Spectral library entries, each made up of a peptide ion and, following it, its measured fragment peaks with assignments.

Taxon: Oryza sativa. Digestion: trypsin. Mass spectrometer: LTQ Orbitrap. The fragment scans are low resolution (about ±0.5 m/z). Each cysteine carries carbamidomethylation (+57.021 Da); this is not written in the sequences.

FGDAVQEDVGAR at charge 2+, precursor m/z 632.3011
303.23|14 <y3>
320.13|6 <b3>
324.97|2
343.29|2
346.17|3
363.07|6 <a4>
391.22|8 <b4>
401.01|2
402.35|17 <y4>
444.04|2
445.23|4
462.19|12 <a5>
472.05|5
490.20|22 <b5>
502.11|4
516.44|3
517.33|14 <y5>
519.89|3
530.23|3 <y10^2+>
559.02|2
600.47|3 <b6-H2O>
601.31|3
614.28|6
618.21|7 <b6>
623.16|15 <parent-H2O^2+>
646.47|20 <y6>
729.43|3 <b7-H2O>
744.54|7
747.25|7 <b7>
756.28|6 <y7-H2O>
757.33|8 <y7-NH3>
774.35|100 <y7>
862.14|9 <b8>
873.48|21 <y8>
943.58|3 <b9-H2O>
944.50|9 <y9>
961.30|13 <b9>
1018.16|3
1059.51|3 <y10>
1089.41|4 <b11>
ID confidence: 99%

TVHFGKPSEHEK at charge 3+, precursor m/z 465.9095
173.21|11 <a2>
200.99|3 <b2>
285.11|5
320.36|3
335.82|3 <b6^2+>
338.13|6 <b3>
363.64|9 <y6^2+>
387.34|3
393.48|24
394.40|2
399.33|100 <y10^3+>
429.46|6
430.24|4
432.36|4
435.96|3
439.62|5
441.70|4
445.12|5
445.92|2
447.32|3
448.40|9
451.54|7
453.85|9
456.21|5 <y8^2+>
456.95|8
521.06|4
525.36|8 <y4-NH3 or b5-NH3>
529.92|27 <y9^2+>
534.52|7
560.75|4 <b10^2+>
589.58|9 <y10-H2O^2+>
598.55|92 <y10^2+>
625.25|8 <b11^2+>
625.94|6
634.53|10
670.38|3 <b6>
726.26|4 <y6>
727.46|3 <y6 13C>
783.41|2
911.40|2 <y8>
ID confidence: 99%

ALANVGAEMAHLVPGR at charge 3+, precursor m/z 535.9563
185.14|5 <b2>
329.26|6 <y3>
378.62|2
424.24|4
428.46|3 <y4>
441.08|3
452.07|15
469.33|21 <b5>
474.50|6
486.60|2
499.47|4
505.59|2 <y9^2+>
509.45|3
518.17|2
521.51|5
523.62|6
527.00|3
560.35|2
569.32|100 <y11^2+>
570.02|10
578.51|4
619.00|15 <y12^2+>
623.15|5
624.90|2
630.33|2
647.12|3
652.41|2
675.91|28 <y13^2+>
676.65|3
702.78|15 <y14-H2O^2+ or y14-NH3^2+>
711.45|83 <y14^2+>
712.50|3
713.85|2
736.42|2
737.57|3
777.82|2
842.41|2
843.52|3
850.42|3
873.68|2
ID confidence: 99%

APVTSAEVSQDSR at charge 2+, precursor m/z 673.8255
262.30|40 <y2>
268.22|7 <b3>
280.29|5
298.40|5
351.35|5 <b4-H2O>
369.23|10 <b4>
377.21|13 <y3>
438.17|10 <b5-H2O>
456.12|11 <b5>
505.30|21 <y4>
509.29|7 <b6-H2O>
527.21|10 <b6>
574.94|4
592.32|100 <y5>
620.39|5
629.53|5
638.37|33 <y12^2+ or b7-H2O>
642.90|4
655.73|24
656.34|27 <b7>
657.32|4 <b7 13C>
664.99|32 <parent-H2O^2+>
691.29|54 <y6>
727.41|5 <a8>
737.31|8 <b8-H2O>
755.22|41 <b8>
756.50|5
820.39|59 <y7>
824.27|5 <b9-H2O>
842.48|7 <b9>
891.39|60 <y8>
892.36|4 <y8 13C>
970.24|8
978.41|68 <y9>
979.39|6 <y9 13C>
1067.33|5 <b11-H2O>
1079.47|90 <y10>
1080.58|7 <y10 13C>
1085.30|49 <b11>
1178.68|13 <y11>
ID confidence: 99%

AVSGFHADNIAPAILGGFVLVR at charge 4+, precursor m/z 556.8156
274.24|53 <y2>
387.51|24 <y3>
388.39|14
486.39|28 <y4>
487.32|20
493.09|38
506.56|28
512.33|39
527.78|11
530.94|22
531.57|11
542.21|26 <b11^2+>
545.30|12
571.39|13 <y11^2+ or a6>
597.75|24
606.90|15 <y12^2+>
607.50|21
613.49|22
626.26|19 <b13^2+>
638.59|15
645.08|11
650.39|16
651.03|64
654.26|26
655.13|17
673.96|11 <b14-H2O^2+>
678.51|10
682.87|100 <b14^2+>
685.32|40
686.11|14
689.99|12
691.37|12
739.52|14 <b15^2+>
747.36|56 <y7>
748.36|25 <y7 13C>
767.83|21 <b16^2+>
796.58|34 <b17^2+>
891.04|19
919.70|22 <b19^2+>
1083.67|19 <b11>
ID confidence: 99%